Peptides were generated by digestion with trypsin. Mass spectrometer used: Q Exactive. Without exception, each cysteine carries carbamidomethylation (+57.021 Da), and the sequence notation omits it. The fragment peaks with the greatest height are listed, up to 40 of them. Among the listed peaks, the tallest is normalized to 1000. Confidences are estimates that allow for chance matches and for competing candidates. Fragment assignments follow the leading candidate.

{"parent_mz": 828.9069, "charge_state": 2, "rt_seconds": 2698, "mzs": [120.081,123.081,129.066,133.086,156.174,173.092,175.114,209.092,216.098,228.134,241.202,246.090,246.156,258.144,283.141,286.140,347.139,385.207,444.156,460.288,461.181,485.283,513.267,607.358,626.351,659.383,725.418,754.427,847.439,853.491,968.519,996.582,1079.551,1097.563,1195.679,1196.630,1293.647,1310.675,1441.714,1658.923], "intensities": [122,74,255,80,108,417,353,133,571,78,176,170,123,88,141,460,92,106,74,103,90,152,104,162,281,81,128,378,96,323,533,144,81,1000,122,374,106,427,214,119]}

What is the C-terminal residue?
Arginine, i.e. R.

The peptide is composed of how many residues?
Residues: 14.

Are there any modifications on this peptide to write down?
None to report.

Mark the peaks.
y2 = 246.156 | y4 = 460.288 | y5 = 607.358 | y6 = 754.427 | y7 = 853.491 | y8 = 968.519 | y9 = 1097.563 | y10 = 1196.630 | y11 = 1310.675 | y12 = 1441.714 | b2 = 216.098 | b3 = 347.139 | b4 = 461.181 | y9-18 = 1079.551 | y11-17 = 1293.647 | b4-17 = 444.156 | NM internal = 246.090 | immonium F = 120.081

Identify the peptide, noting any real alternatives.
TNMNVEDVFFTIAR
Confidence in the match: 99%

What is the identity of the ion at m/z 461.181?
Peak at m/z 461.181, assigned b4: the first 4 residues (TNMN), charge 1+.

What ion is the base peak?
That's y9 at m/z 1097.563, in other words the last 9 residues (EDVFFTIAR), charge 1+.

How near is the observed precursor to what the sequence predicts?
The mass error is +0.9 ppm, as the calculated m/z is 828.9061.

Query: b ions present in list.
b2, b3 and b4.